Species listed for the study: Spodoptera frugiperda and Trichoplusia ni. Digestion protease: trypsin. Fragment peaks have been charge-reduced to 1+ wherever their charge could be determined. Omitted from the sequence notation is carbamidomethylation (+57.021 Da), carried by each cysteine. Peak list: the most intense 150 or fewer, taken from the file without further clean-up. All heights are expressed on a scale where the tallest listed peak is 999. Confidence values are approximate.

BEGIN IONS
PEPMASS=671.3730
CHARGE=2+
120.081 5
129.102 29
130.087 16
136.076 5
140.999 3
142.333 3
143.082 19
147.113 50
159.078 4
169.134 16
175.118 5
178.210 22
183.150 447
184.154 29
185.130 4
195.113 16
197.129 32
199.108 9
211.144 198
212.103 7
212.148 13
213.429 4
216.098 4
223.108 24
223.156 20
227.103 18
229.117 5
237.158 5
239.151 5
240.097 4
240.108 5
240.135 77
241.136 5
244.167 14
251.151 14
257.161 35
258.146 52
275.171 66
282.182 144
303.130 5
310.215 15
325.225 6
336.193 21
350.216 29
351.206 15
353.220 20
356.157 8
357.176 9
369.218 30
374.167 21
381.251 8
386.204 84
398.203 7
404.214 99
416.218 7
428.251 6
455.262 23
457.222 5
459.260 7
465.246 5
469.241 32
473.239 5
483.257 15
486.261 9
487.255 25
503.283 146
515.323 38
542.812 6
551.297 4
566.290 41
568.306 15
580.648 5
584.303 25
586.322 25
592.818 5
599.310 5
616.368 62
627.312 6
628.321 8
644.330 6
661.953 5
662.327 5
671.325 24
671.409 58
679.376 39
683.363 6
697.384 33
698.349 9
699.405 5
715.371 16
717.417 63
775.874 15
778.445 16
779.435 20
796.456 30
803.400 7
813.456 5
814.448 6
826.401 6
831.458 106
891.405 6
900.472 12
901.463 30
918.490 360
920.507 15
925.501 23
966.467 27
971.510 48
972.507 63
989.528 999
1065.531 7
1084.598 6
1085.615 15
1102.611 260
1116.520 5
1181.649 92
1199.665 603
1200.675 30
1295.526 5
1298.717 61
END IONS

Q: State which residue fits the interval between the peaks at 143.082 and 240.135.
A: For a gap of 97.053, the match is proline (P), with residue mass 97.053.

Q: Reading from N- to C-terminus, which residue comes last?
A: K, lysine.

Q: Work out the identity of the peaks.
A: y1-H2O at 129.102 | y1-NH3 at 130.087 | b1 at 143.082 | y1 at 147.113 | int AS at 159.078 | int PI-CO at 183.150 | int PI-CO 13C at 184.154 | int IA at 185.130 | int PI at 211.144 | int PI 13C at 212.148 | int NT at 216.098 | int VE at 229.117 | b2 at 240.135 | b2 13C at 241.136 | y2-H2O at 257.161 | y2-NH3 at 258.146 | y2 at 275.171 | int PIA at 282.182 | int SNT at 303.130 | a3 at 325.225 | b3 at 353.220 | int VEQ at 357.176 | int ASNT at 374.167 | y3-H2O at 386.204 | y3 at 404.214 | int NTIV at 428.251 | int PIASN at 483.257 | y4-NH3 at 486.261 | y4 at 503.283 | int PIASNT at 584.303 | y5 at 616.368 | y6-H2O at 699.405 | y6 at 717.417 | y7 at 831.458 | y8-H2O at 900.472 | y8-NH3 at 901.463 | y8 at 918.490 | y9-H2O at 971.510 | y9-NH3 at 972.507 | y9 at 989.528 | y10-H2O at 1084.598 | y10 at 1102.611 | y11-H2O at 1181.649 | y11 at 1199.665 | y11 13C at 1200.675

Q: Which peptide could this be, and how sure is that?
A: [+43.0058]-VPIASNTIVEQK
How sure: very likely, 85%
Runners-up: something else [long shot, 15%]

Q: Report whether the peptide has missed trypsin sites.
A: None.